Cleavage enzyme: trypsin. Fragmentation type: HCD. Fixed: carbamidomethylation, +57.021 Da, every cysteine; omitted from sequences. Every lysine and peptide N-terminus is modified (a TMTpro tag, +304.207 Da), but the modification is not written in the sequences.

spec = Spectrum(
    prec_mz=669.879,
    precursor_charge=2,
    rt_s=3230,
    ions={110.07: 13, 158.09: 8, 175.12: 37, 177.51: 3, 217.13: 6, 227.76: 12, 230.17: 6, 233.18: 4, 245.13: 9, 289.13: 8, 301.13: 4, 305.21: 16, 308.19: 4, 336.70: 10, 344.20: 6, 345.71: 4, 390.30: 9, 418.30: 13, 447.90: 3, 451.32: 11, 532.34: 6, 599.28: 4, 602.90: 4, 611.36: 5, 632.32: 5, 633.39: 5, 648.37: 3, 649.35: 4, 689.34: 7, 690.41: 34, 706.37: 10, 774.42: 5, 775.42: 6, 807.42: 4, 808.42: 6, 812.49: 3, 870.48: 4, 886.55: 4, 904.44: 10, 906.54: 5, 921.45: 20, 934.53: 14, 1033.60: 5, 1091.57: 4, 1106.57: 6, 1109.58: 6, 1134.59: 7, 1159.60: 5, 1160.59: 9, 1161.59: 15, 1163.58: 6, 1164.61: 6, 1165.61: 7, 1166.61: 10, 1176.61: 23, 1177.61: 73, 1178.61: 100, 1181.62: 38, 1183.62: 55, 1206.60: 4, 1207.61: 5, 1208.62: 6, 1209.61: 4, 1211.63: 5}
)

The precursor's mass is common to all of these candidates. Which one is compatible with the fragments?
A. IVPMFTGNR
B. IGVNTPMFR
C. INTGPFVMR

C, INTGPFVMR. Matched b and y ions by option: 3 for A, 4 for B and 11 for C.

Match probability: 0.99
Fragment ions: y1 175.12, y5 649.35, y6 706.37, y7 807.42, y8 921.45, b1 418.30, b2 532.34, b3 633.39, b4 690.41, b6 934.53, b7 1033.60, y1-NH3 158.09, y2-NH3 289.13, y5-NH3 632.32, y6-NH3 689.34, y8-NH3 904.44, a1 390.30, a6 906.54, internal PFV 344.20, intact tag 305.21